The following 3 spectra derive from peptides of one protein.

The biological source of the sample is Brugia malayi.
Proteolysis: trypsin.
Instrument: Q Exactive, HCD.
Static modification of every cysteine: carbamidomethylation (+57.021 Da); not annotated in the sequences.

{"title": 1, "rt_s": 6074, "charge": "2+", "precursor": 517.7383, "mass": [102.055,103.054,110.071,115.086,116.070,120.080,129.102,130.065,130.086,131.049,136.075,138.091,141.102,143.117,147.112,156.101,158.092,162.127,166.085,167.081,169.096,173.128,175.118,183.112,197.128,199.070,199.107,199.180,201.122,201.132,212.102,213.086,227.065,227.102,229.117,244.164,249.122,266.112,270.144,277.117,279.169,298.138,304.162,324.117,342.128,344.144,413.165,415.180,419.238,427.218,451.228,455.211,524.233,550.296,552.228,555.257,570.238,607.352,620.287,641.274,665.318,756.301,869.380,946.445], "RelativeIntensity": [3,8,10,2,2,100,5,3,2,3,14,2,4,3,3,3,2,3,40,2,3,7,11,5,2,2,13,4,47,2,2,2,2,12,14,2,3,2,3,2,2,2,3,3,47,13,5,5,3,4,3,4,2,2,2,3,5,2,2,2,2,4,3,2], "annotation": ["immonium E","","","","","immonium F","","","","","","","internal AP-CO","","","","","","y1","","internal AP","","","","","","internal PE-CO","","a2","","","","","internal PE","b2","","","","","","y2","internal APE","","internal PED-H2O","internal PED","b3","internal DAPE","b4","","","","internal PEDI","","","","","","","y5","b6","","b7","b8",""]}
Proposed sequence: DLDAPEDIF, secure

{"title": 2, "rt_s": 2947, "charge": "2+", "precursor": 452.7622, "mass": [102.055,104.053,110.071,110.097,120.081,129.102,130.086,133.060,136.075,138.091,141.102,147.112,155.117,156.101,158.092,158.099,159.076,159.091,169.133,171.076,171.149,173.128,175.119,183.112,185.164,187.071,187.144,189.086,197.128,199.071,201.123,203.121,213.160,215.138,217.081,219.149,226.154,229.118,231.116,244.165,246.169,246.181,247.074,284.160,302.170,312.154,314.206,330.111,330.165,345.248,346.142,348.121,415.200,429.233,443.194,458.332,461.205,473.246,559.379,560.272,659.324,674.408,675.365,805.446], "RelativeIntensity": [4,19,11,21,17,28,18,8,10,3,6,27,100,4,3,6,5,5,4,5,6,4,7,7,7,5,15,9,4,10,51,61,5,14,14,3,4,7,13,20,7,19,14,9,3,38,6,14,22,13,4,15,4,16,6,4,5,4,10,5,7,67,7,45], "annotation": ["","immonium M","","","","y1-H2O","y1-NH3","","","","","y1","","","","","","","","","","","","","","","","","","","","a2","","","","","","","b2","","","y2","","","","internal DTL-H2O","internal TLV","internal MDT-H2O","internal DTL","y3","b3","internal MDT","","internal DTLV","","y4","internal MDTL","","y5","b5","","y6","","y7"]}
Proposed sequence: VMDTLVVK, secure

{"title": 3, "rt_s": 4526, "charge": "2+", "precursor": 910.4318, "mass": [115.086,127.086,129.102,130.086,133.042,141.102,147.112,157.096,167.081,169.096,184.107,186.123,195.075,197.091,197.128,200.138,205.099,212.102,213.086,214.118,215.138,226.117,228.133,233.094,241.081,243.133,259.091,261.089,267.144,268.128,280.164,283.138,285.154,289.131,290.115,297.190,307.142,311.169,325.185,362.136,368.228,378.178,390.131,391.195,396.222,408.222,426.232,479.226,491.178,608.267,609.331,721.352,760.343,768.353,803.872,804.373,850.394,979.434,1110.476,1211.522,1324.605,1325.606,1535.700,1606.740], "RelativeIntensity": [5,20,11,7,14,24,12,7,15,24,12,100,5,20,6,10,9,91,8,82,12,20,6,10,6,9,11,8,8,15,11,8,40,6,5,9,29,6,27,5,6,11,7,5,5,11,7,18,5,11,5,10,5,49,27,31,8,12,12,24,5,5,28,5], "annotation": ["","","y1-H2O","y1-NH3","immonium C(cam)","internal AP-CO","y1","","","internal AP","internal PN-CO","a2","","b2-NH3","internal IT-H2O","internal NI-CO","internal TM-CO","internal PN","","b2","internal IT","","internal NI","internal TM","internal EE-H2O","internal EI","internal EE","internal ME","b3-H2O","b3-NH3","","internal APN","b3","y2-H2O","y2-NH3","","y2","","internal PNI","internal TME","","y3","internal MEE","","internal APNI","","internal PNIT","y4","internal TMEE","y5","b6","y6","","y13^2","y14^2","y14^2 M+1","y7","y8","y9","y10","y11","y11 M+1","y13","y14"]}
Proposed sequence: NVAPNITMEEIETACK, secure

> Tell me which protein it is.
Serrate RNA effector molecule homolog (Bm3078, A0A4E9F7N9).

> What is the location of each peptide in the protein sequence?
VMDTLVVK (201-208), NVAPNITMEEIETACK (314-329), DLDAPEDIF (758-766).

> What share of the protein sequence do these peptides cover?
A total of 33 of 766 residues (4%).